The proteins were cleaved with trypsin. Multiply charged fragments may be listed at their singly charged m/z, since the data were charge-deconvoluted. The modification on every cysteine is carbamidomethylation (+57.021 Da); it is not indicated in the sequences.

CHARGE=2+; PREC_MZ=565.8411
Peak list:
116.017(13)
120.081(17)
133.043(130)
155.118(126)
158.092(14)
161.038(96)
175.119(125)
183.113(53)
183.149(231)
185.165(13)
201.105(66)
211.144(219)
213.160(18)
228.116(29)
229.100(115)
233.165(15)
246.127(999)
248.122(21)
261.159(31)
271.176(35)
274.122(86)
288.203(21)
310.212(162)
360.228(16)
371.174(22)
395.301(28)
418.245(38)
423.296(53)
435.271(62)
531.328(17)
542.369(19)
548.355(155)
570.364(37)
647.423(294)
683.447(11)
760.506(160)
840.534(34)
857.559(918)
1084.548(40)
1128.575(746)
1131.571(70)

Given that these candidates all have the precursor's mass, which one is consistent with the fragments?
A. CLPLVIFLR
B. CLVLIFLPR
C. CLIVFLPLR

A.

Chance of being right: 0.99
What each peak is:
175.119  y(1) +R
288.203  y(2) +L
435.271  y(3) +F
548.355  y(4) +I
647.423  y(5) +V
760.506  y(6) +L
857.559  y(7) +P
274.122  b(2) +CL
371.174  b(3) +P
158.092  y(1)-NH3
271.176  y(2)-NH3
418.245  y(3)-NH3
531.328  y(4)-NH3
840.534  y(7)-NH3
133.043  a(1)
246.127  a(2)
183.149  LP-CO internal
185.165  LV-CO internal
211.144  LP internal
213.160  LV internal
233.165  IF-CO internal
261.159  IF internal
310.212  PLV internal
360.228  VIF internal
423.296  LPLV internal
570.364  PLVIF internal
683.447  PLVIFL internal
120.081  imm. F